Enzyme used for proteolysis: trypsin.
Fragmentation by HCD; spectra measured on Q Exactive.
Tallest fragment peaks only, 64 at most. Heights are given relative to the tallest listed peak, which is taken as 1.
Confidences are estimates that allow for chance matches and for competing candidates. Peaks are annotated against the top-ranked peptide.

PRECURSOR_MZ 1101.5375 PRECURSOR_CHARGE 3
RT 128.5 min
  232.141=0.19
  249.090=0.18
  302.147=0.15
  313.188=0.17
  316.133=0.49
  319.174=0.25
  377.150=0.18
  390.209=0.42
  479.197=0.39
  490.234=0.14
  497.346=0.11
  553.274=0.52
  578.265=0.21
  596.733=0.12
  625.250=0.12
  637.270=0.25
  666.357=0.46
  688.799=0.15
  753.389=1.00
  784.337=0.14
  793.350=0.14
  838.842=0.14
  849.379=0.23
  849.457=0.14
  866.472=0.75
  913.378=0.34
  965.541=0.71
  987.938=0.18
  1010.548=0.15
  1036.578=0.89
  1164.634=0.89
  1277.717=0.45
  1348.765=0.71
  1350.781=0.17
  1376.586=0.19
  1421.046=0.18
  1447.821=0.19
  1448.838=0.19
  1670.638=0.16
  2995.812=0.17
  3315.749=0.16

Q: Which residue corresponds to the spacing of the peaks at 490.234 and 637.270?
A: The spacing comes out at 147.036. That corresponds to methionine (M) with oxidation, residue mass 147.035.

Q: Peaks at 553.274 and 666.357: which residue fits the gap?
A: Measured gap 113.083 versus residue mass 113.084: a match to leucine or isoleucine (L/I).

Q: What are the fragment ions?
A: y2 +GR 232.14, y3 +S 319.17, y4 +A 390.21, y5 +Y 553.27, y6 +L 666.36, y7 +S 753.39, y8 +L 866.47, y9 +V 965.54, y10 +A 1036.58, y11 +Q 1164.63, y12 +I 1277.72, y13 +A 1348.77, y14 +V 1447.82, b2 +M(+15.99)T 249.09, b3 +Q 377.15, b4 +I 490.23, b5 +M(+15.99) 637.27, b6 +F 784.34, b7 +E 913.38, y3-17 302.15, b7-64 849.38, AIQ internal 313.19

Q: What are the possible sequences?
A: M(+15.99)TQIM(+15.99)FETFTMPAMYVAIQAVLSLYASGR
Match confidence: 99%
Not ruled out: none found

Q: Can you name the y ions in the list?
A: y2, y3, y4, y5, y6, y7, y8, y9, y10, y11, y12, y13 and y14.

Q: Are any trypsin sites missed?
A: Zero.

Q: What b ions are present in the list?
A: b2, b3, b4, b5, b6 and b7.